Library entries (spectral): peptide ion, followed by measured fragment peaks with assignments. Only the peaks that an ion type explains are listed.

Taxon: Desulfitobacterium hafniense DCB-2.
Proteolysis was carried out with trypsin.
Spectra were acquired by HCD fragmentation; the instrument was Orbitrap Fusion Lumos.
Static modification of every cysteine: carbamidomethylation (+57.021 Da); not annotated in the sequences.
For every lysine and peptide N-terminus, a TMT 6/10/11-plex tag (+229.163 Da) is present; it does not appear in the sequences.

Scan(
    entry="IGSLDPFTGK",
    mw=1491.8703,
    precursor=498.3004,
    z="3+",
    m_z=[120.081,230.171,315.261,332.207,343.256,376.278,380.733,400.279,433.300,459.316,487.310,534.348,572.400,600.395,663.407,681.418,715.423,812.473],
    i=[31.35,75.34,12.54,4.97,29.86,30.37,6.17,9.92,49.51,4.75,30.22,55.71,6.11,13.82,8.55,9.84,100.00,4.10],
    ion=["F immonium","tag ion","a(1)","y(4)-H2O++","b(1)","y(1)","y(5)-H2O++","b(2)","y(2)","a(3)","b(3)","y(3)","a(4)","b(4)","y(4)-H2O","y(4)","b(5)","b(6)"]
)
Confidence: very high, 99%

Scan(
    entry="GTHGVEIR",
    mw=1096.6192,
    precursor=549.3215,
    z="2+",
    m_z=[102.056,110.072,112.088,157.098,158.094,175.120,195.089,229.120,230.172,259.199,271.178,287.194,288.205,291.666,296.137,341.200,360.247,388.242,400.222,405.722,423.201,462.264,497.307,525.302,540.314,540.807,564.314,573.338,582.323,653.397,681.391,710.398,782.439,810.435,923.524],
    i=[2.58,27.87,2.90,4.03,13.13,67.81,6.60,3.21,27.81,5.57,10.15,10.73,100.00,49.43,3.33,16.33,8.46,19.44,3.70,38.92,5.22,5.93,11.40,16.60,8.04,3.26,3.57,13.65,35.34,20.92,21.31,12.64,16.42,49.00,4.21],
    ion=["E immonium","H immonium","R-NH3 immonium","int GV","y(1)-NH3","y(1)","int HG","int VE","tag ion","a(1)","y(2)-NH3","b(1)","y(2)","b(4)++","int THG","b(5)++","a(2)","b(2)","y(3)-NH3","b(6)++","int HGVE","b(7)++","a(3)","b(3)","p-H2O++","p-NH3++","b(4)-H2O","y(5)","b(4)","a(5)","b(5)","y(6)","a(6)","b(6)","b(7)"]
)
Confidence: very high, 99%

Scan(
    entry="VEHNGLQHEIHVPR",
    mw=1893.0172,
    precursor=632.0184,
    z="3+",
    m_z=[101.072,110.072,112.088,158.093,175.120,230.171,237.136,239.116,249.100,251.151,255.147,266.126,267.111,272.173,298.176,301.245,329.241,350.221,355.198,362.184,371.242,380.195,383.709,395.170,440.251,444.249,458.285,499.271,504.281,508.303,567.349,572.811,595.344,621.387,628.818,637.333,693.873,694.373,709.389,732.418,750.430,762.403,766.411,851.499,879.495,887.490,990.528,998.523,1007.554,1015.549,1185.658,1186.660],
    i=[8.31,75.49,4.50,4.80,22.68,30.91,13.79,6.17,17.92,9.09,28.12,7.70,11.50,73.88,16.91,11.44,7.19,18.73,42.97,8.84,19.85,17.11,100.00,5.41,13.55,12.55,49.49,7.12,27.54,46.41,10.68,6.79,29.81,56.45,6.97,9.18,9.17,10.50,14.09,4.97,51.46,6.99,21.84,23.16,31.86,63.09,5.20,5.93,33.76,30.10,5.41,6.72],
    ion=["Q immonium","H immonium","R-NH3 immonium","y(1)-NH3","y(1)","tag ion","int HV","int EH-CO","int EH-H2O","int IH","y(2)-NH3","int QH","int EH","y(2)","b(3)++","a(1)","b(1)","int IHV","b(4)++","int HEI-H2O","y(3)","int HEI","b(5)++","int QHE","b(6)++","y(7)++","b(2)","y(8)-H2O++","b(7)++","y(4)","a(3)","b(8)++","b(3)","y(5)","b(9)-NH3++","b(9)++","b(10)++","b(10)++ 13C","b(4)","y(6)-H2O","y(6)","b(11)++","b(5)","a(6)","b(6)","y(7)","b(7)-NH3","y(8)-NH3","b(7)","y(8)","y(10)","y(10) 13C"]
)
Confidence: very high, 99%